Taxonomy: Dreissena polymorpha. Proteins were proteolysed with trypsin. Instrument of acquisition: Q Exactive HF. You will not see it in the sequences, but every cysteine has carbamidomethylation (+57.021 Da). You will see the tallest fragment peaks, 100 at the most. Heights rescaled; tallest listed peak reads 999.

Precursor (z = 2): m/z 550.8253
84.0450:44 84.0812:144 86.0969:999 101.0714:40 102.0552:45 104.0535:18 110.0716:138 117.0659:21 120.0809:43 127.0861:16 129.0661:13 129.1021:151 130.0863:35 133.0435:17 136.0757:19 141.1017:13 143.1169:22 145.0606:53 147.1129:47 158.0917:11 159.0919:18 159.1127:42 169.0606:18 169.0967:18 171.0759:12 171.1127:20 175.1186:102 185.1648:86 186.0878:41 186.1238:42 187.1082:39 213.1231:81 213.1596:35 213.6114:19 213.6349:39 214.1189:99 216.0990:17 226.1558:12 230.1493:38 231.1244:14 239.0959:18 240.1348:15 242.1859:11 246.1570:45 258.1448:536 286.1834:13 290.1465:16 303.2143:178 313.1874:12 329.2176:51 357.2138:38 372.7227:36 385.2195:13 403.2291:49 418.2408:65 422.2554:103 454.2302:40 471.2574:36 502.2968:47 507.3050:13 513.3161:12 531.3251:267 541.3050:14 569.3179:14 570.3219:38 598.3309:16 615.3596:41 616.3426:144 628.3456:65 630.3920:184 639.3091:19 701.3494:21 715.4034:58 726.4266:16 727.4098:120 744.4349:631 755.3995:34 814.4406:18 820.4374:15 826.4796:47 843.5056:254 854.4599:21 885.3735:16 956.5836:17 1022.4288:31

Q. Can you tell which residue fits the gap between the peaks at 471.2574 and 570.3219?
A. The interval measures 99.0645 and matches valine (V), residue mass 99.0684.

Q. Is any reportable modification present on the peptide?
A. Negative.

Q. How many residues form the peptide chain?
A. Number of residues: 10.

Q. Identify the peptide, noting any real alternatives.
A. SGLVNVLDRK
Probability correct: 0.99

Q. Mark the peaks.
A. 84.0812 [imm(K-NH3)], 86.0969 [imm(L/I)], 117.0659 [a(2)], 129.1021 [y(1)-H2O], 130.0863 [y(1)-NH3], 143.1169 [internal-GL-CO], 145.0606 [b(2)], 147.1129 [y(1)], 171.1127 [internal-GL], 185.1648 [internal-LV-CO], 186.1238 [internal-VN-CO], 213.1596 [internal-LV], 214.1189 [internal-VN], 230.1493 [a(3)], 240.1348 [b(3)-H2O], 258.1448 [b(3)], 286.1834 [y(2)-NH3], 303.2143 [y(2)], 313.1874 [internal-VNV], 329.2176 [a(4)], 357.2138 [b(4)], 372.7227 [y(6)++], 385.2195 [internal-LDR], 418.2408 [y(3)], 422.2554 [y(7)++], 454.2302 [b(5)-NH3], 471.2574 [b(5)], 507.3050 [y(9)++], 513.3161 [y(4)-H2O], 531.3251 [y(4)], 570.3219 [b(6)], 630.3920 [y(5)], 726.4266 [y(6)-H2O], 727.4098 [y(6)-NH3], 744.4349 [y(6)], 826.4796 [y(7)-NH3], 843.5056 [y(7)], 956.5836 [y(8)]